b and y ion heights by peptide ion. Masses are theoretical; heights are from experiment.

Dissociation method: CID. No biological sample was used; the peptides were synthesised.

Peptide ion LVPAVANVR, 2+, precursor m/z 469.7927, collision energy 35
213.160 30 b2
363.716 999 y7++
413.251 10 y8++
459.267 10 y4
726.426 120 y7
764.466 20 b8

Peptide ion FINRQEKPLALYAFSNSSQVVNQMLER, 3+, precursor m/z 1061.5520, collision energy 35
304.162 42 y2
338.676 21 y5++
395.697 85 y6++
417.246 106 y3
445.232 42 y7++
458.754 42 b7++
494.766 42 y8++
531.304 149 b4
548.286 191 y4
558.795 42 y9++
599.341 64 b10++
602.311 64 y10++
645.827 64 y11++
655.883 106 b11++
659.362 191 b5
676.345 170 y5
702.849 64 y12++
737.414 191 b12++
746.365 64 y13++
772.933 170 b13++
788.405 489 b6
790.388 808 y6
819.899 85 y14++
846.467 319 b14++
855.417 85 y15++
889.456 999 y7
916.500 659 b7
936.949 234 y16++
947.005 404 b16++
988.524 680 y8
990.521 510 b17++
993.491 170 y17++
1013.553 106 b8
1029.010 149 y18++
1034.036 617 b18++
1085.552 64 y19++
1098.066 234 b19++
1116.583 298 y9
1126.637 298 b9
1134.078 340 y20++
1147.600 744 b20++
1197.134 319 b21++
1197.674 744 b10
1203.615 553 y10
1254.156 191 b22++
1262.647 85 y22++
1290.647 468 y11
1310.758 276 b11
1318.185 361 b23++
1326.676 85 y23++
1383.705 276 b24++
1404.690 298 y12
1440.247 170 b25++
1461.748 85 y25++
1473.821 128 b12
1491.722 446 y13
1504.769 128 b26++
1518.290 64 y26++
1544.858 106 b13
1638.790 213 y14
1691.927 42 b14
1709.828 191 y15
1778.959 21 b15
1872.891 64 y16

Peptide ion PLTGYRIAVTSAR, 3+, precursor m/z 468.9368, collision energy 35
175.119 14 y1
211.144 86 b2
312.192 29 b3
333.188 14 y3
401.235 29 b7++
434.236 86 y4
436.753 29 b8++
437.267 29 y8++
486.287 14 b9++
518.799 29 y9++
533.304 57 y5
536.811 14 b10++
547.309 128 y10++
597.833 999 y11++
604.341 43 y6
654.375 171 y12++

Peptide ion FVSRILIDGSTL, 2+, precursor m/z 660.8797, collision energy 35
233.150 106 y2
247.144 85 b2
320.182 21 y3
358.726 64 b6++
377.203 42 y4
490.277 21 b4
492.230 425 y5
501.293 42 b9++
537.811 85 y10++
544.809 64 b10++
587.346 191 y11++
595.332 340 b11++
603.361 446 b5
605.314 404 y6
716.445 468 b6
718.398 85 y7
829.529 999 b7
831.482 64 y8
944.556 276 b8
1001.578 149 b9
1074.615 191 y10
1088.610 361 b10
1189.658 42 b11

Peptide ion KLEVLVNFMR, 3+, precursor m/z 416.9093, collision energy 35
175.119 90 y1
227.118 70 y3++
235.652 10 b4++
242.186 10 b2
284.139 390 y4++
292.194 150 b5++
306.159 180 y2
333.673 340 y5++
341.729 589 b6++
371.229 70 b3
390.215 60 y6++
398.750 509 b7++
439.749 20 y7++
453.228 310 y3
470.297 290 b4
472.284 170 b8++
504.271 30 y8++
537.804 20 b9++
560.813 20 y9++
567.271 889 y4
583.381 999 b5
666.339 100 y5
682.450 250 b6
796.493 50 b7

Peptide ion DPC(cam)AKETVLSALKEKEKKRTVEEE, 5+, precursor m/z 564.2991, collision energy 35
213.087 10 b2
351.150 10 b6++
373.118 20 b3
401.674 30 b7++
444.155 20 b4
451.208 30 b8++
468.916 10 y11+++
505.214 30 y4
507.750 30 b9++
509.780 60 y8++
511.614 20 y12+++
514.933 20 b14+++
549.309 90 y13+++
551.266 30 b10++
572.250 20 b5
572.988 40 y14+++
574.301 10 y9++
600.645 20 b16+++
601.999 140 y15+++
638.349 20 y10++
639.693 999 y16+++
643.326 50 b12++
672.716 80 y17+++
686.042 10 b18+++
701.292 30 b6
702.870 30 y11++
706.399 40 y18+++
707.374 130 b13++
738.075 20 b19+++
749.413 30 y19+++
766.918 30 y12++
802.340 30 b7
901.408 20 b8
902.494 30 y15++

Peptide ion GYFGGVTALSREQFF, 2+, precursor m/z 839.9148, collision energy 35
313.155 130 y2
368.160 20 b3
425.182 20 b4
441.213 40 y3
482.203 30 b5
499.259 20 y8++
555.291 10 b11++
570.256 40 y4
581.272 130 b6
599.317 20 y10++
619.812 60 b12++
627.828 40 y11++
656.338 50 y12++
682.320 100 b7
683.841 370 b13++
726.357 290 y5
729.872 90 y13++
753.357 120 b8
757.375 999 b14++
811.404 100 y14++
813.389 500 y6
866.441 150 b9
926.473 370 y7
953.473 90 b10
997.510 270 y8
1098.558 619 y9
1109.574 240 b11
1197.626 70 y10
1238.616 220 b12
1254.648 70 y11
1311.669 100 y12
1366.675 370 b13